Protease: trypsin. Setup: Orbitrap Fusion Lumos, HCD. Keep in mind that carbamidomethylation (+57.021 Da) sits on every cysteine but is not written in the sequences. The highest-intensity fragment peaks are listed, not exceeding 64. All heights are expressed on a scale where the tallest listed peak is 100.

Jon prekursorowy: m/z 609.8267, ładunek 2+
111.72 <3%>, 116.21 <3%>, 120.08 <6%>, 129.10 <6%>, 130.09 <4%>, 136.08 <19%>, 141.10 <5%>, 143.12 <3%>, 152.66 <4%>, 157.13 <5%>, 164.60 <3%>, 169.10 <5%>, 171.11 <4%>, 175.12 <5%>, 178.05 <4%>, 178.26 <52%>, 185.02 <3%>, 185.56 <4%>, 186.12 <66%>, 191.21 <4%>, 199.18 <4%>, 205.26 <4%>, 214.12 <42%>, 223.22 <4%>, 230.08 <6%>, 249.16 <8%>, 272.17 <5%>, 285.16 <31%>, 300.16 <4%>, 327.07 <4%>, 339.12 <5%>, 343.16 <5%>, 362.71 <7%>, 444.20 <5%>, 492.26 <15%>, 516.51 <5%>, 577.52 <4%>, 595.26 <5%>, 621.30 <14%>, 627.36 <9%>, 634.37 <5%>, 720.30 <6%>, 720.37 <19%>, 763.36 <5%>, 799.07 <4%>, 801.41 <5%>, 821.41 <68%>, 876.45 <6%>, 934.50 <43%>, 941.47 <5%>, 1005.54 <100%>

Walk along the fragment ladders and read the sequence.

Precursor m/z 609.8267, charge 2+, neutral mass 1217.639 Da.

y ions in order from the C-terminus, measured from water plus a proton (19.018):
y1 175.12: +156.10 = R
y2 272.17: +97.05 = P
y4 492.26: +220.09 = possibly G + Y
y5 621.30: +129.04 = E
y6 720.37: +99.07 = V
y7 821.41: +101.04 = T
y8 934.50: +113.09 = L/I
y9 1005.54: +71.04 = A
MH+ exceeds the last y ion by 213.11, corresponding to possibly G + R, or N + V

Starting from a proton (1.007), the b series reads from the N-terminus:
b2 214.12: +213.11 = possibly G + R, or N + V
b3 285.16: +71.04 = A

From these steps alone: [gap 213.11]ALTVE[gap 220.09]PR. Any L could be I.

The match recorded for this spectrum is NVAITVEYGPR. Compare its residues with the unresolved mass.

NV weighs 213.111, for the gap of 213.11.
YG weighs 220.085, for the gap of 220.09.
Whole peptide: calculated 1217.640 Da, measured 1217.639.

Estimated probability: 99%
Ions assigned:
| m/z | ion |
|---|---|
| 136.08 | imm(Y) |
| 143.12 | internal-VA-CO |
| 171.11 | internal-VA |
| 175.12 | y1 |
| 186.12 | a2 |
| 214.12 | b2 |
| 272.17 | y2 |
| 285.16 | b3 |
| 492.26 | y4 |
| 621.30 | y5 |
| 720.37 | y6 |
| 821.41 | y7 |
| 934.50 | y8 |
| 1005.54 | y9 |